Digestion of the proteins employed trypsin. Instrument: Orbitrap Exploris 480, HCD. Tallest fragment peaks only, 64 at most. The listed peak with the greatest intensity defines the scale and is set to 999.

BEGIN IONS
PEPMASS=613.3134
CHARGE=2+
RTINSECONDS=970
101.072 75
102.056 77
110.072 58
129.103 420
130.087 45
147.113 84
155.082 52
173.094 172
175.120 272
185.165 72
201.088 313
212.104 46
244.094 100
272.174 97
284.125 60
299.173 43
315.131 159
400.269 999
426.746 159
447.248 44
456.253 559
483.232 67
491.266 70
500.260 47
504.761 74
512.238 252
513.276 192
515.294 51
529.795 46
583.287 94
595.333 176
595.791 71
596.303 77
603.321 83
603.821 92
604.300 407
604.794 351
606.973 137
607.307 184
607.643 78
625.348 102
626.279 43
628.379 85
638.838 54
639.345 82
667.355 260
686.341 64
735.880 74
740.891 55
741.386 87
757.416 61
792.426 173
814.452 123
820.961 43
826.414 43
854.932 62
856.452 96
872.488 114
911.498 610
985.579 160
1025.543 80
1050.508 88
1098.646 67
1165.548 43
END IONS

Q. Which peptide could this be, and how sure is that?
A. AENPGEIDPRK 0.99

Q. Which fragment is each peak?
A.
102.056 → E immonium
129.103 → y1-H2O
130.087 → y1-NH3
147.113 → y1
155.082 → int(PG)
173.094 → a2
201.088 → b2
212.104 → int(NP)
244.094 → int(EN)
284.125 → int(PGE)
315.131 → b3
400.269 → y3
447.248 → y8-H2O^2
456.253 → y8^2
504.761 → y9-NH3^2
512.238 → int(PGEID)
513.276 → y9^2
515.294 → y4
604.794 → p-NH3^2
628.379 → y5
757.416 → y6
814.452 → y7
911.498 → y8
1025.543 → y9

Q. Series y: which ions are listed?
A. y1, y3, y4, y5, y6, y7, y8 and y9.

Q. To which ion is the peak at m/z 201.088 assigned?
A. m/z 201.088 = b2; the first 2 residues (AE), charge 1+.

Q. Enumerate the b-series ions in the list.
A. b2 and b3.